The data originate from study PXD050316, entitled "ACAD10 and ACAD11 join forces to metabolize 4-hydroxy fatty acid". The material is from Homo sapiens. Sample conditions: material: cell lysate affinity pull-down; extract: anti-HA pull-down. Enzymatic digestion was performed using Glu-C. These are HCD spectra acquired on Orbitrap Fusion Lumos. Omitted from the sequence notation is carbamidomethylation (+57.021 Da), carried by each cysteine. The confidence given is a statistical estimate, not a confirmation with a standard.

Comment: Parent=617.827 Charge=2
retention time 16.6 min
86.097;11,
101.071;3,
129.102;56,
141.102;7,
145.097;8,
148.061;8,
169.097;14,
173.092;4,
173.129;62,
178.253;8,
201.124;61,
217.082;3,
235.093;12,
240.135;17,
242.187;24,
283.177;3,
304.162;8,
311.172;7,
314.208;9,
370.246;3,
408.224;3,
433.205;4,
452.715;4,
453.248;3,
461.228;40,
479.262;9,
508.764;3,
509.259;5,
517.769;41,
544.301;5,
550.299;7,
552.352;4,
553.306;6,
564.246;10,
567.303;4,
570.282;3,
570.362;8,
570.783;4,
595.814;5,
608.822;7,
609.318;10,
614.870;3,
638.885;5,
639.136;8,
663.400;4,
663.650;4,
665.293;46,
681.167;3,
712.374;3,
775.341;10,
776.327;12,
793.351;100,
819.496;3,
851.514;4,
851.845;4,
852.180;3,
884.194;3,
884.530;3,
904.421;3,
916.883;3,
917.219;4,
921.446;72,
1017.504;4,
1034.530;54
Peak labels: immonium L/I (86.097), immonium Q (101.071), y1+ (148.061), a2+ (173.129), b2+ (201.124), internal IK (242.187), y2+ (304.162), b3+ (314.208), internal IKQ (370.246), y3+ (433.205), y7-NH3++ (452.715), y7++ (461.228), y8-H2O++ (508.764), y8-NH3++ (509.259), y8++ (517.769), b9++ (544.301), b5-H2O+ (552.352), y4+ (564.246), y9++ (567.303), b5+ (570.362), precursor-H2O++ (608.822), precursor-NH3++ (609.318), y5+ (665.293), y6-H2O+ (775.341), y6-NH3+ (776.327), y6+ (793.351), y7-NH3+ (904.421), y7+ (921.446), y8-NH3+ (1017.504), y8+ (1034.530)
Suggested sequence: TVIKQTMERE, probability 99%
PTMs: none
Elemental formula: C51H91N15O18S
Calculated monoisotopic mass: 1233.6387 Da
Bonds covered: 9 of 9
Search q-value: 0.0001
Protein match: Translation machinery-associated protein 16 (TMA16, Q96EY4)
Taxon: Homo sapiens